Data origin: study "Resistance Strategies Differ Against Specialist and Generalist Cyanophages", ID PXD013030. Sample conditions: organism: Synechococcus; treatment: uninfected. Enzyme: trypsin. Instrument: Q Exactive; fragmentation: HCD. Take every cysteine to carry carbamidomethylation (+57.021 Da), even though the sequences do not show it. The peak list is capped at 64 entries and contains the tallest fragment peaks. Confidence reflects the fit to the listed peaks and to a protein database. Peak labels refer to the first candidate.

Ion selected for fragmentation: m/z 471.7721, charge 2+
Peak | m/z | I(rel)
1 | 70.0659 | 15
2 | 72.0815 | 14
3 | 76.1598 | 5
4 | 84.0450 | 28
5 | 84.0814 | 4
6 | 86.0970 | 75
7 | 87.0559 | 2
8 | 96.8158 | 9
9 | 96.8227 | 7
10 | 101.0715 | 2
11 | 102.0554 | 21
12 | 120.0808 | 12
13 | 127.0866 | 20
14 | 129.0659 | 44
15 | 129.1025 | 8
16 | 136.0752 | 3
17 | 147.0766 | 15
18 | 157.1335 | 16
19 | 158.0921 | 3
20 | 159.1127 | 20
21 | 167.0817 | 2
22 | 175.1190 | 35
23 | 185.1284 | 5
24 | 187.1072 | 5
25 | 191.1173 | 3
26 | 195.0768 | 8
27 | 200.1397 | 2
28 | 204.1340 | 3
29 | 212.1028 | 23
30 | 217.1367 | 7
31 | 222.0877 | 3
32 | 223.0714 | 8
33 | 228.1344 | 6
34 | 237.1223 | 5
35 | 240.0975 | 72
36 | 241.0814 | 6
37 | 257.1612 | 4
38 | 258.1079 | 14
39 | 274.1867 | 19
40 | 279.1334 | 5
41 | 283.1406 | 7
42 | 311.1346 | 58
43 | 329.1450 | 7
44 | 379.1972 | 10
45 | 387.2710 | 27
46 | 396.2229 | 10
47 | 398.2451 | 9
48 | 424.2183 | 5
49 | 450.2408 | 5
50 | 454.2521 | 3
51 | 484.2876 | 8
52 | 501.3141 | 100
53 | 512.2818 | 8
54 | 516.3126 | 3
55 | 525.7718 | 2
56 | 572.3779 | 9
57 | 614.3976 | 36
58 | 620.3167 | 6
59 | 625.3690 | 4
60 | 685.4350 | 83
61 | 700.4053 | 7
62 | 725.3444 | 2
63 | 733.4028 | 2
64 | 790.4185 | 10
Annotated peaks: 175.1190 [y1], 274.1867 [y2], 387.2710 [y3], 501.3141 [y4], 614.3976 [y5], 685.4350 [y6], 258.1079 [b2], 329.1450 [b3], 158.0921 [y1-NH3], 257.1612 [y2-NH3], 484.2876 [y4-NH3], 240.0975 [b2-H2O], 241.0814 [b2-NH3], 311.1346 [b3-H2O], 424.2183 [b4-H2O], 102.0554 [a1], 157.1335 [internal-AI-CO], 185.1284 [internal-AI], 200.1397 [internal-IN-CO], 228.1344 [internal-IN], 72.0815 [imm. V], 84.0450 [imm. E-H2O], 86.0970 [imm. L/I], 87.0559 [imm. N], 101.0715 [imm. Q]
Best candidate: EQAINLVR - 0.99
Modifications: none
Calculated mass: 941.5294 Da
Precursor neutral mass: 941.530 Da
Order not shown by the fragments: E1-Q2